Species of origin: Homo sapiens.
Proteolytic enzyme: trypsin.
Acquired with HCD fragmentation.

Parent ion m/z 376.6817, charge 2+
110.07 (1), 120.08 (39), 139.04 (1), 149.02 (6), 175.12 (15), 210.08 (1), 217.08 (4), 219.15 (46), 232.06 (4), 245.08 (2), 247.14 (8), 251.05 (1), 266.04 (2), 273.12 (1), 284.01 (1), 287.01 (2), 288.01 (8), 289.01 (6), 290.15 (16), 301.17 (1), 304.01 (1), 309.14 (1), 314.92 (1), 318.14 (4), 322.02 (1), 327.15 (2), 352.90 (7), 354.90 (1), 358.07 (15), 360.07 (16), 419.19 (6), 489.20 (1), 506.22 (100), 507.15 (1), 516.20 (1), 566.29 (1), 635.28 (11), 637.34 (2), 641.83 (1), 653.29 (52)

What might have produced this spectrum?
VFSEDR
Posterior probability: 99%
Other possibilities: none

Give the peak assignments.
  175.12 y1
  290.15 y2
  419.19 y3
  506.22 y4
  653.29 y5
  327.15 y5²⁺
  247.14 b2
  273.12 y2-NH3
  489.20 y4-NH3
  635.28 y5-H2O
  318.14 y5-H2O²⁺
  219.15 a2
  217.08 internal SE
  245.08 internal ED
  120.08 imm. F

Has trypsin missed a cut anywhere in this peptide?
No.

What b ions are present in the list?
b2.

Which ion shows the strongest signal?
It is y4 at m/z 506.22: the last 4 residues (SEDR), charge 1+.

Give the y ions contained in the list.
y1, y2, y3, y4 and y5.